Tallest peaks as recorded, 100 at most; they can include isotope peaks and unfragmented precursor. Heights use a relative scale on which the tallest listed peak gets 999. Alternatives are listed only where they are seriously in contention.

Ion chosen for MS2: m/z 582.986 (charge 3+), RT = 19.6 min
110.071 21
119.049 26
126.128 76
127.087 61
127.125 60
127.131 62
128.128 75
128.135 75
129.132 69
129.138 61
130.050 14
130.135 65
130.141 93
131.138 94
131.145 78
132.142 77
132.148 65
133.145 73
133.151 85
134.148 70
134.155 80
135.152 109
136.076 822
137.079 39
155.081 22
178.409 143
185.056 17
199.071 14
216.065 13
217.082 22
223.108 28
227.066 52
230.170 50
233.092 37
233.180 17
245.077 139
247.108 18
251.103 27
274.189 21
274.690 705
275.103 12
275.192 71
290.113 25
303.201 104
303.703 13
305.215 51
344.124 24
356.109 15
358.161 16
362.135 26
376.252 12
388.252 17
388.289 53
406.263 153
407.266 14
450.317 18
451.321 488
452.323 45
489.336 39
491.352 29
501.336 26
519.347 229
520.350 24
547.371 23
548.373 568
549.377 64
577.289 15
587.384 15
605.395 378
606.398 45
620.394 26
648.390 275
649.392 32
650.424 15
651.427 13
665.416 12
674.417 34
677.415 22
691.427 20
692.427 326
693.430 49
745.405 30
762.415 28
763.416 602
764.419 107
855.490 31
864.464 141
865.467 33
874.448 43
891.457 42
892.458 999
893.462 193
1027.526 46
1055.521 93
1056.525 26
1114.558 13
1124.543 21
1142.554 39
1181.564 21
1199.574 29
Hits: {"[TMTpro]-TIEDEYSGPK[TMTpro]": "99%"}
Mods: a TMTpro tag on the N-terminus and a TMTpro tag on K10; Elemental formula: C65[13C]14H125N13[15N]4O26; Bonds covered: 9 of 9; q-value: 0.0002; Taxon: Homo sapiens; Peptide ends: one end was not made by the enzyme; Residues whose order the peaks leave open: none
Identified fragments: 892.458: b5, 136.076: imm(Y), 274.690: y2^2, 763.416: b4, 548.373: y2, 451.321: y1, 605.395: y3, 692.427: y4, 648.390: b3, 519.347: b2, 893.462: b5 M+1, 406.263: b1, 864.464: a5, 245.077: ED internal, 135.152: reporter ion, 764.419: b4 M+1, 303.201: y3^2, 131.138: reporter ion, 1055.521: b6, 130.141: reporter ion, 133.151: reporter ion, 134.155: reporter ion, 131.145: reporter ion, 132.142: reporter ion, 126.128: reporter ion, 128.135: reporter ion, 128.128: reporter ion, 133.145: reporter ion, 275.192: y2^2 M+1, 134.148: reporter ion, 129.132: reporter ion, 130.135: reporter ion, 132.148: reporter ion, 549.377: y2 M+1, 127.131: reporter ion, 127.087: GP-28 internal, 129.138: reporter ion, 127.125: reporter ion, 227.066: ED-18 internal, 305.215: whole tag, 693.430: y4 M+1, 1027.526: a6, 452.323: y1 M+1, 606.398: y3 M+1, 874.448: b5-18, 137.079: imm(Y) M+1, 1142.554: b7, 233.092: YS-18 internal, 674.417: y4-18, 865.467: a5 M+1, 649.392: b3 M+1, 855.490: y5, 745.405: b4-18, 1199.574: b8, 491.352: a2, 223.108: YS-28 internal, 251.103: YS internal, 620.394: a3, 501.336: b2-18, 1056.525: b6 M+1, 520.350: b2 M+1, 217.082: ED-28 internal, 155.081: GP internal, 1124.543: b7-18, 1181.564: b8-18, 358.161: IED internal, 587.384: y3-18, 407.266: b1 M+1, 1114.558: a7, 303.703: y3^2 M+1

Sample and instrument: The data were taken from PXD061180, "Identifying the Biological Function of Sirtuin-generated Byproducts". Sample species: Homo sapiens. Sample details: strain: HCT116; material: cell lysate; extract: soluble fraction after 48-58 °C heat gradient; multiplexed treatments: water control, O-acetyl-ADP-ribose, ADP-ribose, nicotinamide, NAD, AMP (1 mM each). Proteins were proteolysed with trypsin. For these measurements the instrument was Orbitrap Fusion Lumos and fragmentation was done by HCD.